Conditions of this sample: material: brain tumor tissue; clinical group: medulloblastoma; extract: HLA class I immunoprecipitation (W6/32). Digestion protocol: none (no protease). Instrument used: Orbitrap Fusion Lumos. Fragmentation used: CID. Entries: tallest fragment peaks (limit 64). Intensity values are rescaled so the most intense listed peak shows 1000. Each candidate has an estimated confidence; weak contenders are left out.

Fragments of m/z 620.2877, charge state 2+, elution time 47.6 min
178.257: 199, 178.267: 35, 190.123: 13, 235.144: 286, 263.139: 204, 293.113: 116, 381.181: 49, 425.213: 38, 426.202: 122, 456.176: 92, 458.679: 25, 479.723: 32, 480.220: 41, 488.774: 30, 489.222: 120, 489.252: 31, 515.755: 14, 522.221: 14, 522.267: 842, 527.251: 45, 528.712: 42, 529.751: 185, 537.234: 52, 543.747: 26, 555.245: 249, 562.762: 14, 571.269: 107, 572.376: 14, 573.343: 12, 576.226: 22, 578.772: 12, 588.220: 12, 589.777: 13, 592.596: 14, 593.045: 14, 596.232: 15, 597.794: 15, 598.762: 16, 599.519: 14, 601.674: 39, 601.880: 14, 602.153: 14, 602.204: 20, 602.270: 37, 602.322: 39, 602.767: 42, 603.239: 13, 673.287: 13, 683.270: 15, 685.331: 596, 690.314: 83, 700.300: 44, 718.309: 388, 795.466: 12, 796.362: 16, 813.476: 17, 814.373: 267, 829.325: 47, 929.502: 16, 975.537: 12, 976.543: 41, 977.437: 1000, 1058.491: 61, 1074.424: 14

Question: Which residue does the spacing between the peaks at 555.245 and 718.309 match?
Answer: gap=163.064; residue=tyrosine (Y); residue mass=163.063

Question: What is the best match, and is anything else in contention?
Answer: YVYEYPSRY - 99%

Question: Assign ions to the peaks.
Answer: 425.21 (y3); 522.27 (y4); 685.33 (y5); 814.37 (y6); 977.44 (y7); 489.22 (y7^2); 263.14 (b2); 426.20 (b3); 555.25 (b4); 718.31 (b5); 1058.49 (b8); 529.75 (b8^2); 796.36 (y6-18); 480.22 (y7-18^2); 537.23 (b4-18); 700.30 (b5-18); 235.14 (a2); 527.25 (a4); 690.31 (a5); 293.11 (int. YE); 456.18 (int. YEY)